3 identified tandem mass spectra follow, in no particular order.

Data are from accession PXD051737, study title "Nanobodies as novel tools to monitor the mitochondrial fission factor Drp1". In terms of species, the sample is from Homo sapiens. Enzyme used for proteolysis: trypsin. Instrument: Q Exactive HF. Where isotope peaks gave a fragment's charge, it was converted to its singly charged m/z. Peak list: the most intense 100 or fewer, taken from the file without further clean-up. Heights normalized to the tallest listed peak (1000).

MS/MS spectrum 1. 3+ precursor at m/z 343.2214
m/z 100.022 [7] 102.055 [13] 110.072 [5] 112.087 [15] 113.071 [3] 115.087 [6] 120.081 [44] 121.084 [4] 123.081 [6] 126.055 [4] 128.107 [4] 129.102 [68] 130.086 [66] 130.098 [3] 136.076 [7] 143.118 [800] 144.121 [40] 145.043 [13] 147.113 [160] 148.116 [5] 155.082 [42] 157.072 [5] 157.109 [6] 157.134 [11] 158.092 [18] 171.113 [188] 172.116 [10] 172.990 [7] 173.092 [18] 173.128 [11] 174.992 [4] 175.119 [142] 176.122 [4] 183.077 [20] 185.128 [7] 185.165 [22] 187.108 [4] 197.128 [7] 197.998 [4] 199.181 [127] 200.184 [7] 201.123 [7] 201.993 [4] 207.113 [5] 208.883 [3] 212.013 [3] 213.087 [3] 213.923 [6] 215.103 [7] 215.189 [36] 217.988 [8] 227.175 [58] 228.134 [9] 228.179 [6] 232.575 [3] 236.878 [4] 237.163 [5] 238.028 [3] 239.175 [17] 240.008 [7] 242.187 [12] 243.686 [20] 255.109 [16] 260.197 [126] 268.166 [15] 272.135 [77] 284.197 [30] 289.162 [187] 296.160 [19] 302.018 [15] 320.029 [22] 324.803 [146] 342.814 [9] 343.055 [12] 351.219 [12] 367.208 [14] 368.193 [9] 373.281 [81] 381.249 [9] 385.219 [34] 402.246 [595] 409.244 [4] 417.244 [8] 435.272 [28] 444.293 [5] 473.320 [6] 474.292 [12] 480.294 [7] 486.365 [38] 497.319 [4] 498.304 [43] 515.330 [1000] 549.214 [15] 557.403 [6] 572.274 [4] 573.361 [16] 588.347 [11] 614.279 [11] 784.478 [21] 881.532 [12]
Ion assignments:
y(1): 147.113
y(2): 260.197
y(3): 373.281
y(4): 486.365
y(4)(2+): 243.686
b(2): 242.187
y(1)-H2O: 129.102
y(1)-NH3: 130.086
y(1) 13C: 148.116
ID: KLDQGLILK, 0.90; KLQAALINR via the M+1 peak, 0.10

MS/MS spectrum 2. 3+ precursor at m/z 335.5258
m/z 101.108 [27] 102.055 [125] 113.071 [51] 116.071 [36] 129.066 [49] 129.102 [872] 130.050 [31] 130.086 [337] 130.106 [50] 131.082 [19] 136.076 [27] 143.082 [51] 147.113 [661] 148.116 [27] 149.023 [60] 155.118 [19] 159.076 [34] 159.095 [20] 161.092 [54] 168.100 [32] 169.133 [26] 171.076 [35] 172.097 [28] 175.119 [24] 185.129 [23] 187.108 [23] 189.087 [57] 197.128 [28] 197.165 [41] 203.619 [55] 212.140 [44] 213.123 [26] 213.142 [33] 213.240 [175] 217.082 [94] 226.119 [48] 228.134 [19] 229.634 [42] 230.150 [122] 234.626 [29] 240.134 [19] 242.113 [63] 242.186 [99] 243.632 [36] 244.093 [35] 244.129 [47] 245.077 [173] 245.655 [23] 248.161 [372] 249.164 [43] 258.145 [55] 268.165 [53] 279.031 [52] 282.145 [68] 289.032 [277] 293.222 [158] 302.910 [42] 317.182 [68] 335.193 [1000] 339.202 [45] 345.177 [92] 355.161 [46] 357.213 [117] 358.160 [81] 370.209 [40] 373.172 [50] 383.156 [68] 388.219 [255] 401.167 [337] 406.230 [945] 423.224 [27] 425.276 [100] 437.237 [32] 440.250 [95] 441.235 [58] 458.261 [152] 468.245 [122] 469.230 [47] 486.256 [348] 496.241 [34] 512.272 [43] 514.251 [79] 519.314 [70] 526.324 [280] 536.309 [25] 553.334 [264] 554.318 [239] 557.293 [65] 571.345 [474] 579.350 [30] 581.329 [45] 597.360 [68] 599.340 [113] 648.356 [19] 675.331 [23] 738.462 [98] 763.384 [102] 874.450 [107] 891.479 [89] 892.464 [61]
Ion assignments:
y(1): 147.113
y(2): 248.161
y(3)(2+): 168.100
y(4): 406.230
y(4)(2+): 203.619
y(5): 519.314
y(6): 648.356
y(7): 763.384
y(8): 891.479
b(2): 242.186
b(3): 357.213
b(4): 486.256
b(4)(2+): 243.632
b(5): 599.340
y(1)-H2O: 129.102
y(1)-NH3: 130.086
y(2)-H2O: 230.150
y(2)-NH3(2+): 116.071
y(3)-H2O: 317.182
y(3)-H2O(2+): 159.095
y(4)-H2O: 388.219
y(8)-NH3: 874.450
y(8)-H2O(2+): 437.237
b(3)-H2O: 339.202
b(4)-H2O: 468.245
b(4)-NH3: 469.230
b(4)-H2O(2+): 234.626
b(5)-H2O: 581.329
a(4): 458.261
a(5): 571.345
int AS-CO: 131.082
int AS: 159.076
int ST-CO: 161.092
int ST-H2O: 171.076
int LA: 185.129
int ST: 189.087
int DE-CO: 217.082
int KD: 244.129
int DE: 245.077
int KDE-H2O: 355.161
int DEL: 358.160
int KDE: 373.172
imm(K): 101.108
imm(E): 102.055
y(1)-H2O 13C: 130.106
y(1) 13C: 148.116
y(2) 13C: 249.164
ID: LKDELASTK, 0.99

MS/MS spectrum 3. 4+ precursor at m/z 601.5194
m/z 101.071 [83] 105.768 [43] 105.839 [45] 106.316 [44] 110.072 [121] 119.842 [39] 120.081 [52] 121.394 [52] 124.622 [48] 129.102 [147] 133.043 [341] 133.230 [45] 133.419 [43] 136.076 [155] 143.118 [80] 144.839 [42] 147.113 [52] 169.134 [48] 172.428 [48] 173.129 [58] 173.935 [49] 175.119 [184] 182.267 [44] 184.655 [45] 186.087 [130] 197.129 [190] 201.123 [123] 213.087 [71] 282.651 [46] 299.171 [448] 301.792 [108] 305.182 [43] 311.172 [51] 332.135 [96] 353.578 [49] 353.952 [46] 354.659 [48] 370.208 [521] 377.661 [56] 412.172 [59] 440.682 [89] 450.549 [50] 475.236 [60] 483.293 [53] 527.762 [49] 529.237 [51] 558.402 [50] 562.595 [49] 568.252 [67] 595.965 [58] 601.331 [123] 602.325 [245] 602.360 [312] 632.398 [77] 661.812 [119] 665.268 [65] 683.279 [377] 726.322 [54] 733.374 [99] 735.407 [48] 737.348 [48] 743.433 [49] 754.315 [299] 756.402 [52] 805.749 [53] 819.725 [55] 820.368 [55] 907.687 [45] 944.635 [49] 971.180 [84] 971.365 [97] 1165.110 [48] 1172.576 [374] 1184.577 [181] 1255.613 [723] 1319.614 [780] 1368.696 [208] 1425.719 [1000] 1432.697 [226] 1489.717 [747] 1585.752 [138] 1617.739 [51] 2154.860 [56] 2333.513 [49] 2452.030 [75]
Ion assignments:
y(1): 175.119
y(9): 1172.576
y(10): 1319.614
y(11): 1432.697
y(12): 1489.717
b(5): 568.252
b(6): 683.279
b(7): 754.315
b(7)(2+): 377.661
b(9): 971.365
y(10)-CH4SO: 1255.613
y(11)-CH4SO: 1368.696
y(12)-CH4SO: 1425.719
y(13)-CH4SO: 1585.752
b(3)-H2O: 332.135
b(6)-H2O: 665.268
a(7): 726.322
imm(Q): 101.071
imm(H): 110.072
imm(F): 120.081
imm(C(cam)): 133.043
ID: HPDFADAC(cam)GLM(ox)NNNIEEQRR, 0.90